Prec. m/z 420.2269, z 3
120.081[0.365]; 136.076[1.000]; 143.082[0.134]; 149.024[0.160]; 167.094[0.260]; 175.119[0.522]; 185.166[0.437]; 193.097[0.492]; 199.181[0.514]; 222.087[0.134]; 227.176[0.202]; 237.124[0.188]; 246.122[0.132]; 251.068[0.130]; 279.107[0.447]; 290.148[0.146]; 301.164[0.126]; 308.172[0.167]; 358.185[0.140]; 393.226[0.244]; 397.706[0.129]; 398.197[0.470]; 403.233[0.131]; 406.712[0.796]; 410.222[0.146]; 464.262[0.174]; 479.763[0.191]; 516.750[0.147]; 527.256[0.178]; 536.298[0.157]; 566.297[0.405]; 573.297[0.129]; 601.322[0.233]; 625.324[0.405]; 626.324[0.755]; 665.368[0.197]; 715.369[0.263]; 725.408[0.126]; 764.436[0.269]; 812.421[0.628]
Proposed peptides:
  LLGYPNHAAFR: high, 99%
Chemical formula: C59H87N17O14
Calculated monoisotopic mass: 1257.6618 Da
Explained intensity: 53%
Cleavages seen: 8 of 10
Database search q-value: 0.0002
Source protein: DNA, SC005 (AO090005000457, Q2USE5)
Residues the ladder does not order: G3-Y4, A9-F10
Peak assignments:
136.08  imm. Y
406.71  y7++
812.42  y7
175.12  y1
199.18  a2
398.20  y7-NH3++
120.08  imm. F
715.37  y6
393.23  y3
601.32  y5
227.18  b2
464.26  y4
516.75  y9++
290.15  internal AAF
358.19  y6++
143.08  internal AA
573.30  y10++
301.16  y5++

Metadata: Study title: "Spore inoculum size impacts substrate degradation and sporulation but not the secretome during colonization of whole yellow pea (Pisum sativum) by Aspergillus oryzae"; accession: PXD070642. Species listed for the study: Lathyrus oleraceus and Aspergillus oryzae RIB40. Experimental condition: material: aqueous extract of colonized pea; time: 7 days; medium: whole yellow pea (solid-state fermentation). Protease for the digest: trypsin. Acquired on Orbitrap Exploris 480.